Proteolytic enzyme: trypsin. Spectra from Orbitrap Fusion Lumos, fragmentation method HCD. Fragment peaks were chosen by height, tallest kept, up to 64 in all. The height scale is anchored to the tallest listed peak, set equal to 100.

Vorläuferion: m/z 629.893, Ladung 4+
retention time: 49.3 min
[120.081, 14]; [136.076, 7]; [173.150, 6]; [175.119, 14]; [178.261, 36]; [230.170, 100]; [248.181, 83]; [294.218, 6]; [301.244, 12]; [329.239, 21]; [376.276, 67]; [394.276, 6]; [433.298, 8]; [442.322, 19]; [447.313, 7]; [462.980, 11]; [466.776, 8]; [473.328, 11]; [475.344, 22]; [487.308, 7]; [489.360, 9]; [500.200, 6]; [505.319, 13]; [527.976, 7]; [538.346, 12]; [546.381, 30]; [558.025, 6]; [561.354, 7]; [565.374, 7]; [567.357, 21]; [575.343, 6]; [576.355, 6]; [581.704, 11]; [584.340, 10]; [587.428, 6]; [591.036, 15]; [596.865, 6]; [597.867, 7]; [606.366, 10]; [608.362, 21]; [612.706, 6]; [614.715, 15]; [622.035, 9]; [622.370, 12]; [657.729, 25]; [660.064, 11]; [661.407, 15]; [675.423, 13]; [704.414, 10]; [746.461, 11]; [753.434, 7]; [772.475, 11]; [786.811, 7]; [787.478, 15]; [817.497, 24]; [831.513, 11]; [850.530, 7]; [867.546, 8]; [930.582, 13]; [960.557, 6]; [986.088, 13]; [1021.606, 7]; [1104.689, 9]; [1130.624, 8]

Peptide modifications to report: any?
Affirmative: a TMT 6/10/11-plex tag on the N-terminus, a TMT 6/10/11-plex tag on K1, a TMT 6/10/11-plex tag on K5 and a TMT 6/10/11-plex tag on K15.

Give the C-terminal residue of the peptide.
Lysine [K].

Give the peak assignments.
tag ion at 230.170, y1 at 376.276, y3 at 546.381, b12^3 at 657.729, y6 at 817.497, y2 at 475.344, b9^3 at 567.357, b11^3 at 614.715, b10^3 at 591.036, y4 at 675.423, b12^2 at 986.088, b8^3 at 538.346, b6^3 at 462.980, y5 at 746.461, y9 at 1130.624, b9^2 at 850.530, b13^2 at 1021.606, b3^2 at 394.276, b1 at 587.428, b1^2 at 294.218

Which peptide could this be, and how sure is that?
1) (tmt)-K(tmt)SIIK(tmt)EPESAAEAVK(tmt): 99%